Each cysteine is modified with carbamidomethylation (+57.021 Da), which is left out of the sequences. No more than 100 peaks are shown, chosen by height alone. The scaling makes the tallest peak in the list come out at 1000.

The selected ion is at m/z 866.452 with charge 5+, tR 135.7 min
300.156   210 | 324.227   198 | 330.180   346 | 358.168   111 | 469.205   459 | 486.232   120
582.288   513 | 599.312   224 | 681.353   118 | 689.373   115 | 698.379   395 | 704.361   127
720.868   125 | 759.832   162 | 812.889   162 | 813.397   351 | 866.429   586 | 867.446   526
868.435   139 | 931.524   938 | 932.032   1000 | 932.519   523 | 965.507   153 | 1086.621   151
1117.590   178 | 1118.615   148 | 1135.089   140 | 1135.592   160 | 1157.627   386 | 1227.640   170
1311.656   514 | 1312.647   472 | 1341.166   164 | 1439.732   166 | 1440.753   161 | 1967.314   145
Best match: QTGAQIVCDFEGQTLLDALDYQPLLVKPNNHELEAIFK (60%)
Peak annotations:
300.156 internal-LDA
324.227 internal-PLL
358.168 b4
469.205 b5-NH3
486.232 b5
582.288 b6-NH3
599.312 b6
681.353 b7-NH3
698.379 b7
931.524 y16 2+
932.032 y16 2+ M+1
965.507 y25 3+
1311.656 y11
1439.732 y12

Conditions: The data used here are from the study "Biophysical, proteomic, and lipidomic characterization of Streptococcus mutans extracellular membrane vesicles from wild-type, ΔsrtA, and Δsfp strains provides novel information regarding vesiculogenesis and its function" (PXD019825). Sample origin: Streptococcus mutans serotype C. Sample conditions: material: cytoplasmic membrane; medium: Terleckyj defined medium; genotype: srtA deletion. Protease for the digest: trypsin. Tandem mass spectra were obtained on Q Exactive HF.